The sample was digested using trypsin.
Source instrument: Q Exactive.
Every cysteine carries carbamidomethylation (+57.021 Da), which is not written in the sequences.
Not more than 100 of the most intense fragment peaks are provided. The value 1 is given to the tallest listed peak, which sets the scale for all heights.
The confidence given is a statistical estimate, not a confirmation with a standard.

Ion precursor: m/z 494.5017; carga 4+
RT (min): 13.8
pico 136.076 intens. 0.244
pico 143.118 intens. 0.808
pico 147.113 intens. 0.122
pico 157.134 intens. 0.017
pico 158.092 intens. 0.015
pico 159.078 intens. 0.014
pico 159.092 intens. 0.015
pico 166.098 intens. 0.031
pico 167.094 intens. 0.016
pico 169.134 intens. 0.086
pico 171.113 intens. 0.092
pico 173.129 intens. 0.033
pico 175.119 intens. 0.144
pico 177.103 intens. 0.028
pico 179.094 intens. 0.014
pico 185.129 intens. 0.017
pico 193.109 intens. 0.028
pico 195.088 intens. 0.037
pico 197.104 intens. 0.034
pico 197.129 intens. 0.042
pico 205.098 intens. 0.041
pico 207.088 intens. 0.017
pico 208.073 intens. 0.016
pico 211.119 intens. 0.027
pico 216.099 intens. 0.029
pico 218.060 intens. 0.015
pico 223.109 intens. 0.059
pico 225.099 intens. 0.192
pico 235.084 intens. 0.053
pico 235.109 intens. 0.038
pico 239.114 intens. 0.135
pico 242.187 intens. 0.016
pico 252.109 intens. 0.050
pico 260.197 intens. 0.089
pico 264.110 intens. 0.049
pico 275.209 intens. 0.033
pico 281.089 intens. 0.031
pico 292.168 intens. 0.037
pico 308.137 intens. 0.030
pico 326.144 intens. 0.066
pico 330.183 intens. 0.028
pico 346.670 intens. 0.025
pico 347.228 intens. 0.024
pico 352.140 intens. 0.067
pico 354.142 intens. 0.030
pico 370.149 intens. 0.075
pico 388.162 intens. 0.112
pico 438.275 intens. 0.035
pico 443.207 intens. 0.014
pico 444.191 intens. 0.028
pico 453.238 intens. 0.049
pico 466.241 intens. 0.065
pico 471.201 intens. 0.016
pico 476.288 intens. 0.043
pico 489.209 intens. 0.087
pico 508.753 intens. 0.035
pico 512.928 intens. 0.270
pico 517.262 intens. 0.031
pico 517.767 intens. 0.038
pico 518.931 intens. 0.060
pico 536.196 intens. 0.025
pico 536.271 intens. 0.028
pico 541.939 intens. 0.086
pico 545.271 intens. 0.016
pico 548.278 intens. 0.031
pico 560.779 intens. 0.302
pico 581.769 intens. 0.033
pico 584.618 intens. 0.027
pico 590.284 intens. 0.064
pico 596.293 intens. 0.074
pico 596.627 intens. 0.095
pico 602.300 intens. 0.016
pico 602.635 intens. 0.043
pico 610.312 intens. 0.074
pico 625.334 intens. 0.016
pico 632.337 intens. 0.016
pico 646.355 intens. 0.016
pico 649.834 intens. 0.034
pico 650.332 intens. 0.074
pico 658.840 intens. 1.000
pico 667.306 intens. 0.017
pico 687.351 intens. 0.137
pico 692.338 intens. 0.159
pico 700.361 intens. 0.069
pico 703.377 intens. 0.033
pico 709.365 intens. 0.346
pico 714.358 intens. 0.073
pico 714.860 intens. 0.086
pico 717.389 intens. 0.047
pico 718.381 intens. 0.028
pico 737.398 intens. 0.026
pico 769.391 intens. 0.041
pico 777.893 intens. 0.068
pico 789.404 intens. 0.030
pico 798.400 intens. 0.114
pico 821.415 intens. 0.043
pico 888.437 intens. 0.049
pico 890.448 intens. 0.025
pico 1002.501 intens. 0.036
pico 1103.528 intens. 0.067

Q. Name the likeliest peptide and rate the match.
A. GIYSHTPVSQGRPEQYR
Probability: 0.99

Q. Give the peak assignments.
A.
ion	m/z
y1	175.119
y3	466.241
y5	692.338
y5^2+	346.670
y7^2+	453.238
y8^2+	517.262
y9^2+	560.779
y10^2+	610.312
y11^2+	658.840
y12^2+	709.365
y13^2+	777.893
y13^3+	518.931
y14^2+	821.415
y15^3+	602.300
b2	171.113
y1-17	158.092
y7-17	888.437
y8-17^2+	508.753
y9-17	1103.528
y11-18^2+	649.834
y11-17^2+	650.332
y12-18^2+	700.361
a2	143.118
int. PV-28	169.134
int. SH-28	197.104
int. PV	197.129
int. SH-18	207.088
int. HT-28	211.119
int. SQ	216.099
int. SH	225.099
int. HT	239.114
int. SHT-18	308.137
int. SHT	326.144
int. YSH-18	370.149
int. YSH	388.162
int. YSHT	489.209
Y immonium	136.076
y8^2+ M+1	517.767